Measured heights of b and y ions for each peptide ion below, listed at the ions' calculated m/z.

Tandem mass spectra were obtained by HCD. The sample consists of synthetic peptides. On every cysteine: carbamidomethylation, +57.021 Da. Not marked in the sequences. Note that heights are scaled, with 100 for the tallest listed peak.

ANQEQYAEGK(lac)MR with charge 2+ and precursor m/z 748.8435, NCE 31
175.119 (100.0) "y_1"
186.087 (30.4) "b_2"
306.159 (12.7) "y_2"
314.146 (30.1) "b_3"
443.188 (14.7) "b_4"
506.276 (9.1) "y_3"
527.753 (5.2) "y_8(2+)"
563.297 (57.7) "y_4"
692.340 (48.8) "y_5"
734.310 (3.0) "b_6"
763.377 (71.5) "y_6"
926.440 (69.6) "y_7"
1054.499 (67.4) "y_8"
1183.541 (32.7) "y_9"
1311.600 (4.5) "y_10"

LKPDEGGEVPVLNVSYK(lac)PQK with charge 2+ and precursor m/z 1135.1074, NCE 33
147.113 (3.4) "y_1"
242.186 (3.2) "b_2"
275.171 (6.9) "y_2"
372.224 (100.0) "y_3"
572.340 (18.8) "y_4"
735.404 (5.3) "y_5"
822.436 (16.0) "y_6"
826.394 (4.1) "b_8"
925.463 (5.5) "b_9"
1035.547 (12.0) "y_8"
1148.631 (9.3) "y_9"
1344.752 (39.6) "y_11"
1443.821 (4.4) "y_12"

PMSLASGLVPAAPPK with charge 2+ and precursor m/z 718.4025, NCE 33
147.113 (12.6) "y_1"
229.101 (26.0) "b_2"
244.166 (16.7) "y_2"
316.133 (30.2) "b_3"
341.218 (100.0) "y_3"
412.255 (9.1) "y_4"
429.217 (8.8) "b_4"
500.254 (7.4) "b_5"
580.345 (38.7) "y_6"
679.414 (7.3) "y_7"
757.391 (5.1) "b_8"
849.519 (12.4) "y_9"
856.460 (9.2) "b_9"
936.551 (23.6) "y_10"
1007.588 (14.4) "y_11"
1207.704 (17.0) "y_13"

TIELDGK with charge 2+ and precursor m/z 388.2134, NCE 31
147.113 (10.0) "y_1"
204.134 (39.4) "y_2"
215.139 (29.8) "b_2"
281.148 (0.2) "y_5(2+)"
319.161 (24.6) "y_3"
337.690 (2.0) "y_6(2+)"
344.182 (3.6) "b_3"
432.245 (14.9) "y_4"
457.266 (0.3) "b_4"
561.288 (100.0) "y_5"
572.293 (0.6) "b_5"
629.314 (0.1) "b_6"
674.372 (9.2) "y_6"

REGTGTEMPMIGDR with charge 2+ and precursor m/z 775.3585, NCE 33
175.119 (100.0) "y_1"
286.151 (14.4) "b_2"
290.146 (2.9) "y_2"
343.172 (5.4) "b_3"
347.167 (6.9) "y_3"
366.170 (1.9) "b_7(2+)"
431.690 (4.7) "b_8(2+)"
460.251 (3.6) "y_4"
480.216 (8.5) "b_9(2+)"
688.345 (19.5) "y_6"
731.332 (32.5) "b_7"
819.385 (25.8) "y_7"
862.372 (38.6) "b_8"
948.428 (5.9) "y_8"
1049.475 (5.5) "y_9"
1090.466 (26.2) "b_10"
1106.497 (8.9) "y_10"
1203.550 (14.5) "b_11"
1260.571 (5.4) "b_12"
1264.566 (24.2) "y_12"
1375.598 (72.3) "b_13"
1393.609 (25.8) "y_13"

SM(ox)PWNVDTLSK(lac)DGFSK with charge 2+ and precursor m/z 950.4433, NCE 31
147.113 (29.2) "y_1"
234.145 (48.9) "y_2"
235.075 (67.1) "b_2"
332.127 (10.7) "b_3"
381.213 (9.6) "y_3"
438.235 (52.1) "y_4"
518.207 (16.4) "b_4"
553.262 (57.8) "y_5"
632.250 (4.4) "b_5"
634.822 (0.9) "y_11(2+)"
753.378 (38.4) "y_6"
784.883 (1.5) "y_13(2+)"
833.410 (100.0) "y_14(2+)"
840.410 (78.8) "y_7"
953.494 (19.7) "y_8"
1054.542 (38.6) "y_9"
1147.509 (2.2) "b_10"
1169.568 (90.5) "y_10"
1268.637 (47.8) "y_11"
1347.625 (0.4) "b_11"
1382.680 (92.6) "y_12"
1462.652 (1.4) "b_12"
1568.759 (14.7) "y_13"
1665.812 (27.4) "y_14"
1753.774 (0.6) "b_15"

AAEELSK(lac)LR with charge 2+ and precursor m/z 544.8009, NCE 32
143.081 (84.2) "b_2"
175.119 (49.4) "y_1"
272.124 (26.0) "b_3"
288.179 (3.6) "y_4(2+)"
288.203 (24.3) "y_2"
344.721 (5.0) "y_5(2+)"
401.167 (17.1) "b_4"
488.319 (20.3) "y_3"
509.282 (3.3) "y_8(2+)"
514.251 (8.6) "b_5"
575.351 (100.0) "y_4"
601.283 (0.9) "b_6"
688.435 (72.6) "y_5"
801.399 (0.6) "b_7"
817.478 (57.4) "y_6"
914.483 (2.2) "b_8"
946.520 (36.1) "y_7"
1017.557 (3.9) "y_8"

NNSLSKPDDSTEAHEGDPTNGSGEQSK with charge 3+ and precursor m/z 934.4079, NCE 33
147.113 (5.3) "y_1"
181.605 (0.6) "y_3(2+)"
229.093 (44.3) "b_2"
234.145 (12.8) "y_2"
316.125 (25.2) "b_3"
362.203 (7.7) "y_3"
429.209 (5.2) "b_4"
491.246 (4.3) "y_4"
502.736 (1.9) "y_10(2+)"
516.241 (7.0) "b_5"
529.741 (0.6) "b_10(2+)"
548.267 (11.0) "y_5"
635.299 (6.0) "y_6"
644.336 (2.5) "b_6"
644.786 (1.0) "b_12(2+)"
680.305 (0.8) "b_13(2+)"
692.321 (17.1) "y_7"
721.811 (13.1) "y_14(2+)"
741.389 (0.8) "b_7"
748.834 (7.3) "b_14(2+)"
757.329 (7.8) "y_15(2+)"
806.364 (9.7) "y_8"
813.356 (9.4) "b_15(2+)"
821.851 (1.2) "y_16(2+)"
841.866 (3.0) "b_16(2+)"
856.416 (2.5) "b_8"
872.374 (1.9) "y_17(2+)"
899.380 (26.8) "b_17(2+)"
907.412 (4.8) "y_9"
915.890 (6.8) "y_18(2+)"
947.906 (1.0) "b_18(2+)"
971.443 (4.9) "b_9"
973.404 (5.7) "y_19(2+)"
998.430 (1.7) "b_19(2+)"
1004.464 (100.0) "y_10"
1030.917 (1.9) "y_20(2+)"
1055.451 (2.6) "b_20(2+)"
1058.475 (0.7) "b_10"
1079.444 (57.4) "y_21(2+)"
1083.962 (1.0) "b_21(2+)"
1119.491 (6.6) "y_11"
1127.478 (1.0) "b_22(2+)"
1143.491 (8.9) "y_22(2+)"
1155.989 (1.1) "b_23(2+)"
1176.513 (27.2) "y_12"
1187.007 (13.3) "y_23(2+)"
1220.510 (2.8) "b_24(2+)"
1243.549 (5.4) "y_24(2+)"
1284.539 (2.0) "b_25(2+)"
1287.065 (4.1) "y_25(2+)"
1288.565 (7.3) "b_12"
1305.555 (20.8) "y_13"
1359.602 (13.7) "b_13"
1442.614 (11.1) "y_14"
1496.661 (1.9) "b_14"
1513.651 (4.8) "y_15"
1625.704 (0.6) "b_15"
1642.694 (1.2) "y_16"
1797.752 (3.5) "b_17"
1830.774 (0.8) "y_18"

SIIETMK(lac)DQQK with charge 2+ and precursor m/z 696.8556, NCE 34
147.113 (13.3) "y_1"
201.123 (92.5) "b_2"
275.171 (9.5) "y_2"
314.207 (19.6) "b_3"
359.690 (1.8) "y_5(2+)"
403.230 (15.6) "y_3"
425.210 (2.9) "y_6(2+)"
443.250 (5.8) "b_4"
475.734 (3.9) "y_7(2+)"
518.257 (40.8) "y_4"
544.298 (3.4) "b_5"
675.338 (2.5) "b_6"
718.373 (48.5) "y_5"
849.413 (42.6) "y_6"
950.461 (100.0) "y_7"
1079.504 (73.2) "y_8"
1192.588 (46.8) "y_9"

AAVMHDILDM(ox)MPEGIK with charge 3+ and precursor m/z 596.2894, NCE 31
143.081 (36.3) "b_2"
147.113 (26.7) "y_1"
159.113 (0.6) "y_3(2+)"
242.150 (15.2) "b_3"
260.197 (6.7) "y_2"
272.160 (13.0) "y_5(2+)"
313.142 (2.8) "b_6(2+)"
317.218 (30.3) "y_3"
337.681 (0.5) "y_6(2+)"
373.190 (3.7) "b_4"
411.198 (7.9) "y_7(2+)"
446.261 (7.7) "y_4"
468.712 (2.0) "y_8(2+)"
483.739 (8.6) "b_9(2+)"
510.249 (7.4) "b_5"
525.254 (5.7) "y_9(2+)"
543.314 (100.0) "y_5"
625.276 (33.7) "b_6"
674.354 (30.8) "y_6"
707.839 (2.5) "y_12(2+)"
738.360 (41.3) "b_7"
764.336 (1.8) "b_14(2+)"
773.359 (10.9) "y_13(2+)"
821.390 (17.6) "y_7"
822.893 (4.0) "y_14(2+)"
851.444 (11.7) "b_8"
858.412 (3.0) "y_15(2+)"
936.417 (19.6) "y_8"
966.471 (27.4) "b_9"
1049.501 (7.3) "y_9"
1113.507 (9.5) "b_10"
1162.585 (1.4) "y_10"
1244.547 (0.6) "b_11"
1414.671 (0.9) "y_12"